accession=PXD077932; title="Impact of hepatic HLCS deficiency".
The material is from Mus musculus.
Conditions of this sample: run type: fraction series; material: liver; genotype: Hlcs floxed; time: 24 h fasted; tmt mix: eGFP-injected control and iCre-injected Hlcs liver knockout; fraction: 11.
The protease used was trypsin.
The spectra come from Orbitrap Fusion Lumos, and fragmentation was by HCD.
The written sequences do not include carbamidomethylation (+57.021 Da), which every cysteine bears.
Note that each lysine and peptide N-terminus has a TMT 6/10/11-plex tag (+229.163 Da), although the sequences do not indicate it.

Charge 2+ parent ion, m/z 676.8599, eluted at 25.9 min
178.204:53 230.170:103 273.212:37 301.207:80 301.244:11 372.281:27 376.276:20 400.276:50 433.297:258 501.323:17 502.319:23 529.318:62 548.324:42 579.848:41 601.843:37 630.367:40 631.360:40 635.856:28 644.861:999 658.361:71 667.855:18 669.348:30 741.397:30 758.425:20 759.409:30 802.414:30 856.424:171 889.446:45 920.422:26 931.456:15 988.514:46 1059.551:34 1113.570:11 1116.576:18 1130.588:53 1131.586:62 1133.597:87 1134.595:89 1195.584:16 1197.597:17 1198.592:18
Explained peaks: 376.276: y1+ +K, 433.297: y2+ +G, 548.324: y3+ +N[+0.9840], 301.207: b1+ +A, 400.276: b2+ +V, 529.318: b3+ +E, 658.361: b4+ +E, 920.422: b6+ +M[+15.9949]N[+0.9840], 631.360: y4-CH4SO+, 889.446: y6-CH4SO+, 988.514: y7-CH4SO+, 741.397: b5-CH4SO+, 856.424: b6-CH4SO+, 273.212: a1+, 372.281: a2+, 501.323: a3+, 630.367: a4+, 644.861: precursor-CH4SO++, 667.855: precursor-H2O++, 230.170: tag ion
Sequence: AVEEM[+15.9949]N[+0.9840]GK 99%
Modified residues: oxidation on M5 and deamidation on N6
Elemental formula: C51[13C]8H99N11[15N]2O20S
Calculated monoisotopic mass: 1351.7059 Da
Matched intensity: 75%
Bonds covered: 7 of 7
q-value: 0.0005
Order not fixed by the main ion series: none